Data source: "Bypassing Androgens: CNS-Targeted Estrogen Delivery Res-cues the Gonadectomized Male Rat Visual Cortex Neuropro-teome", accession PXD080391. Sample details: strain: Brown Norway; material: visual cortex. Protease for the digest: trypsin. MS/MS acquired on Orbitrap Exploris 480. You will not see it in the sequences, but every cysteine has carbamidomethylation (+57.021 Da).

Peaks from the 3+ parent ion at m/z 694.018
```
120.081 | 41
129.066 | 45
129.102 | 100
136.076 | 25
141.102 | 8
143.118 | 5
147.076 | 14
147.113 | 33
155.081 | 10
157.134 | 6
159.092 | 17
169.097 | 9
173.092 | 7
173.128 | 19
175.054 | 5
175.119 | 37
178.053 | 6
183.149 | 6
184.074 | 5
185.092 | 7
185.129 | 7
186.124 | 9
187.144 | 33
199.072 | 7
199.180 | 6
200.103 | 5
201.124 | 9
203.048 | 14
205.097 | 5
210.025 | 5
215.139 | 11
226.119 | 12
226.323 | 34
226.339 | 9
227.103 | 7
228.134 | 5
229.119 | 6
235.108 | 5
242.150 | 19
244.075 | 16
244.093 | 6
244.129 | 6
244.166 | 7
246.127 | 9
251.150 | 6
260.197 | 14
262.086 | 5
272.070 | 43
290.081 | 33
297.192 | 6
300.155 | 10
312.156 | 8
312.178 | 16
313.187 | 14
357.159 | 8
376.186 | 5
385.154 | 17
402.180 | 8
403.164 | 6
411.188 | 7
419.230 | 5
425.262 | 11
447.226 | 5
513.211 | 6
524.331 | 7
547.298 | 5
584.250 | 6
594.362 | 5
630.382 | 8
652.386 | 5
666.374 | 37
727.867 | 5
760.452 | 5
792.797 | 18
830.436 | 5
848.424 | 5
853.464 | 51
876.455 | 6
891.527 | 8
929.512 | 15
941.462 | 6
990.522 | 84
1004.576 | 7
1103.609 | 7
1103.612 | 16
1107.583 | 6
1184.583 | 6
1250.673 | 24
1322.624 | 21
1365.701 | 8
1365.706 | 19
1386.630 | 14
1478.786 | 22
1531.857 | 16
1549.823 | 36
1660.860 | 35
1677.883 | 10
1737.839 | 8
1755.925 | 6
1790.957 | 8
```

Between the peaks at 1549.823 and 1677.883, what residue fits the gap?
A residue mass of 128.059, that of glutamine (Q), matches the observed gap of 128.060.

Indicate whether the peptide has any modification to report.
No, nothing to report.

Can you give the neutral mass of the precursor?
From (m/z − 1.00728) × 3 we get 2079.032 Da.

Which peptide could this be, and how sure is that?
ECLQALDFLHSNQVIHR (very high)

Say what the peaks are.
y1 175.119
y2 312.178
y3 425.262
y4 524.331
y5 652.386
y7 853.464
y8 990.522
y9 1103.609
y10 1250.673
y11 1365.701
y12 1478.786
y13 1549.823
y14 1677.883
y15 1790.957
b2 290.081
b3 403.164
y14-17 1660.860
y14-18(2+) 830.436
b2-18 272.070
b3-18 385.154
b4-18 513.211
b5-18 584.250
a2 262.086
internal ALD 300.155
internal LQA 313.187
internal LDF 376.186
internal CLQ 402.180
internal ALDF 447.226
F immonium 120.081

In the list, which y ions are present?
y1, y2, y3, y4, y5, y7, y8, y9, y10, y11, y12, y13, y14 and y15.

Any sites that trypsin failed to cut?
Missed sites: 0.